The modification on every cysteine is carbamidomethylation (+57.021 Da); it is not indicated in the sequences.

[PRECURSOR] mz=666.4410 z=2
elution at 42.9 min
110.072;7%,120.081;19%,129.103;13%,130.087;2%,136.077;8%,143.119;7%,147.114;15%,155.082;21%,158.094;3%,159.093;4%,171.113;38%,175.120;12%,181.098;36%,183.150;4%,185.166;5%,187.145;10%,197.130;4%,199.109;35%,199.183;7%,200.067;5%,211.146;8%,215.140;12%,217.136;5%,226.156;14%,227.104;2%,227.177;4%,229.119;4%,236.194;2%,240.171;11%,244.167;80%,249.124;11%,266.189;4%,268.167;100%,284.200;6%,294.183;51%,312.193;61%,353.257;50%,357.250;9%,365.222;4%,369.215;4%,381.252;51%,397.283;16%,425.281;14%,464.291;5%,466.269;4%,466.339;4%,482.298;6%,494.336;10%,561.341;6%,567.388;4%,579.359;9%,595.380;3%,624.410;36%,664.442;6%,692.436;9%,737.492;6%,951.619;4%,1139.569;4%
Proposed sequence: IGIPTLIPGLIPK
Certainty: 0.99
Mods: none; Chemical formula: C65H114N14O15; Calculated mass: 1330.8588 Da; Precursor mass error: +6.5 ppm; Intensity explained: 64%; Backbone bonds with an ion: 9 of 12; Neutral mass: 1330.867 Da; Order taken from the database: I1-G2, P8-L10
Peak identities:
y1-H2O: 129.103
y1-NH3: 130.087
a2: 143.119
y1: 147.114
b2: 171.113
y2-H2O: 226.156
y2: 244.167
b3-H2O: 266.189
int. GIP: 268.167
b3: 284.200
int. IPT-H2O: 294.183
int. IPT: 312.193
a4: 353.257
y3: 357.250
int. GIPT: 369.215
b4: 381.252
b5-H2O: 464.291
b5: 482.298
a6: 567.388
b6: 595.380
y6: 624.410
y7: 737.492
y9: 951.619

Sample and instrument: The study's record names Rattus norvegicus and Clonorchis sinensis. Sample details: time: adult stage. Proteins were digested with trypsin. Note that the instrument was LTQ Orbitrap Elite.